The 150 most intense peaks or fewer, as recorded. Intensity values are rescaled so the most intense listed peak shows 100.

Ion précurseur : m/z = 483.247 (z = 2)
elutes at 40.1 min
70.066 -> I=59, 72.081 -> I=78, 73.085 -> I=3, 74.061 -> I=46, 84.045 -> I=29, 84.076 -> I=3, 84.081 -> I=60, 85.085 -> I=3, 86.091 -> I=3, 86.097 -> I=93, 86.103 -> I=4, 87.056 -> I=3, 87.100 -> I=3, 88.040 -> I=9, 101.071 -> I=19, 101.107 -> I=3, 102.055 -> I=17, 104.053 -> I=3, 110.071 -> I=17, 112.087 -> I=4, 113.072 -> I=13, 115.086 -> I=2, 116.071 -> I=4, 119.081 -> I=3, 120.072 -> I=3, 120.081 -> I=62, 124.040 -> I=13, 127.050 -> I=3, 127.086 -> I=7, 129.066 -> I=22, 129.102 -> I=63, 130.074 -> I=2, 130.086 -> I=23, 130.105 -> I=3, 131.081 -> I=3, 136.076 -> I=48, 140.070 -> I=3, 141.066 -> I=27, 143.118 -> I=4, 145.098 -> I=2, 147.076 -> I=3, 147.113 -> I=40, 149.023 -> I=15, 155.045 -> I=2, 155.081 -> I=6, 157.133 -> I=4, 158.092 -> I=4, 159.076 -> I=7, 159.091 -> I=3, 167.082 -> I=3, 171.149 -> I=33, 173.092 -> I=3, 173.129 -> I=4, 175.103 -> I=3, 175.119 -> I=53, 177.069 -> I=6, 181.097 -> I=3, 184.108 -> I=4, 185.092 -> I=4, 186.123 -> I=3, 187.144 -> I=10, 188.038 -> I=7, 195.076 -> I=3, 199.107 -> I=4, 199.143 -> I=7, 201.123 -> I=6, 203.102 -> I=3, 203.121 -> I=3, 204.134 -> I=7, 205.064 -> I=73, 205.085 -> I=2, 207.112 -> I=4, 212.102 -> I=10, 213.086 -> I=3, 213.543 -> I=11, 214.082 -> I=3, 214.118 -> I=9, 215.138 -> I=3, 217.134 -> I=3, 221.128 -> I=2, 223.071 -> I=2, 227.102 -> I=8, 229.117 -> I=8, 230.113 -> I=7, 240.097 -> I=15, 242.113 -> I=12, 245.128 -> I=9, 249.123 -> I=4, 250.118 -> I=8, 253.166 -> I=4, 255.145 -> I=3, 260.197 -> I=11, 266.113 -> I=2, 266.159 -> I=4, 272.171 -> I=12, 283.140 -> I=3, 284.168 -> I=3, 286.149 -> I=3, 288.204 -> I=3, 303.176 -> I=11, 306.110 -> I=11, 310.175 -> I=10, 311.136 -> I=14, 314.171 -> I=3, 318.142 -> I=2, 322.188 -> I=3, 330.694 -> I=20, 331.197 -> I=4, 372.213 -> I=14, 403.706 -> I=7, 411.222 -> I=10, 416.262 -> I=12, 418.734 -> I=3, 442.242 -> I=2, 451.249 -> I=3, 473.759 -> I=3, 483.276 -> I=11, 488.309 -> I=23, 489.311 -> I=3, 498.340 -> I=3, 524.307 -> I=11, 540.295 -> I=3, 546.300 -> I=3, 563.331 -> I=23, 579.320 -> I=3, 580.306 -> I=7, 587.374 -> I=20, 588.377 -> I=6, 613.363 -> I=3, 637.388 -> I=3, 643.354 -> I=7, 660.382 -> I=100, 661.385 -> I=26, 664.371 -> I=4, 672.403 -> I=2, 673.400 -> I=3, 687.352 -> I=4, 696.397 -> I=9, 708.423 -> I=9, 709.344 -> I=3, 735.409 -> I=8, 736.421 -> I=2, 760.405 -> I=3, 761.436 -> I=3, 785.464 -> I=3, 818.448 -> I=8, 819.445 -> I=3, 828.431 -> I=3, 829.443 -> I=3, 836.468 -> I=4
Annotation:
660.382: y5
86.097: imm. L/I
205.064: b2
120.081: imm. F
70.066: imm. P
175.119: y1
74.061: imm. T
84.045: imm. Q-NH3
141.066: b2-CH4SO
661.385: y5 isotope
563.331: y4
330.694: y5++
101.071: imm. Q
372.213: y6-H2O++
416.262: y3
242.113: b3-CH4SO
306.110: b3
303.176: y2
818.448: y7
643.354: y5-NH3
177.069: a2
112.087: imm. R-NH3
331.197: y5++ isotope
158.092: y1-NH3
322.188: y5-NH3++
761.436: y6
87.100: imm. L/I isotope
819.445: y7 isotope
104.053: imm. M
286.149: y2-NH3
451.249: prec-CH4SO++
546.300: y4-NH3
Match: M[+15.9949]GTPFLQR
Assignment confidence: very high, 99%
Mods: oxidation on M1
Molecular formula: C42H68N12O12S
Calculated monoisotopic mass: 964.4800 Da
Bond coverage: 7 of 7
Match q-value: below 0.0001
Protein match: dynamin GTPase (DPMN_149681, A0A9D4J4X5)
Species: Dreissena polymorpha

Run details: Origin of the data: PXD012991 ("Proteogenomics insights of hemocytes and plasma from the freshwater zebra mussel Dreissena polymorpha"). Sample species: Dreissena polymorpha. The proteins had been digested by trypsin. These spectra were measured on Q Exactive.